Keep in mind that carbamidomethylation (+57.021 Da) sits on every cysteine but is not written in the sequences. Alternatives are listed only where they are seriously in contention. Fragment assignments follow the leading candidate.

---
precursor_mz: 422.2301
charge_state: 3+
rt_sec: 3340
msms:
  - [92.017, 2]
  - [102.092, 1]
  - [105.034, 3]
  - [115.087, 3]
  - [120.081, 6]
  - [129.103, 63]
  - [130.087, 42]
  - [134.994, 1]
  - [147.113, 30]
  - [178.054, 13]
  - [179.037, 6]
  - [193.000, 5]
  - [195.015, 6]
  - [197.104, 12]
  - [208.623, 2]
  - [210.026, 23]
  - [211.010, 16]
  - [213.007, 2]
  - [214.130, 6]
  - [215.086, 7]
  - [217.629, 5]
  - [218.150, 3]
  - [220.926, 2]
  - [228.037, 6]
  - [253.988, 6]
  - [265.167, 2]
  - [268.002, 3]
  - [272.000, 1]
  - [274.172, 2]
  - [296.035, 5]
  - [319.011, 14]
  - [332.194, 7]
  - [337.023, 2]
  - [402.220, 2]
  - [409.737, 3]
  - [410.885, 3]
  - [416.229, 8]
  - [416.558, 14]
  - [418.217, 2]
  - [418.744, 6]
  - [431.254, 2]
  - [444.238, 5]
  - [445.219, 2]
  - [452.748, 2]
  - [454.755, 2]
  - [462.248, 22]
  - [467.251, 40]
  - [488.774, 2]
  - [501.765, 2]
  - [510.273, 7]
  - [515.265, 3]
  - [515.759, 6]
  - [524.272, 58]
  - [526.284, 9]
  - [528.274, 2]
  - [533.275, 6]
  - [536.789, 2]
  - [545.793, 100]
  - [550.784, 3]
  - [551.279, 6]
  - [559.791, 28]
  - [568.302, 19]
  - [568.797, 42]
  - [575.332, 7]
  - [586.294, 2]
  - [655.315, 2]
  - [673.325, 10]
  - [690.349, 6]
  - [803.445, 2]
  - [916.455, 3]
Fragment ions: immonium F at 120.081, y1-H2O at 129.103, y1-NH3 at 130.087, y1 at 147.113, b2-NH3 at 197.104, b2 at 214.130, y2 at 218.150, y3 at 332.194, y7²⁺ at 402.220, b7²⁺ at 409.737, prec-H2O³⁺ at 416.229, prec-NH3³⁺ at 416.558, b4-H2O at 444.238, b4-NH3 at 445.219, y8²⁺ at 452.748, b4 at 462.248, b8²⁺ at 467.251, b9-H2O²⁺ at 515.265, b9-NH3²⁺ at 515.759, b9²⁺ at 524.272, y9²⁺ at 526.284, b10-H2O²⁺ at 550.784, b10-NH3²⁺ at 551.279, b10²⁺ at 559.791, b5 at 575.332, y5-NH3 at 586.294, y6-NH3 at 673.325, y6 at 690.349, y7 at 803.445
ID: GRFTISRDNAK, probability 99%
Elemental formula: C53H89N19O17
Mass error: +0.1 ppm
Matched intensity: 54%
Cleavages seen: 8 of 10
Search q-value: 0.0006
Residues whose order the peaks leave open: G1-R2, S6-R7

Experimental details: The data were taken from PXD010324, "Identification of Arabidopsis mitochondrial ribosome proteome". The sample comes from Arabidopsis thaliana. The study defines the protein composition of the Arabidopsis mitochondrial ribosome. Mitoribosomes were immunopurified from flower mitochondria of an rPPR1-HA line under different KCl concentrations, in triplicate. Monosomes from wild-type cell-culture mitochondria were also separated on sucrose gradients. Recorded for this sample: material: purified mitochondria from flowers; dose: 100 mM KCl. Digested with trypsin. Data acquired on Q Exactive.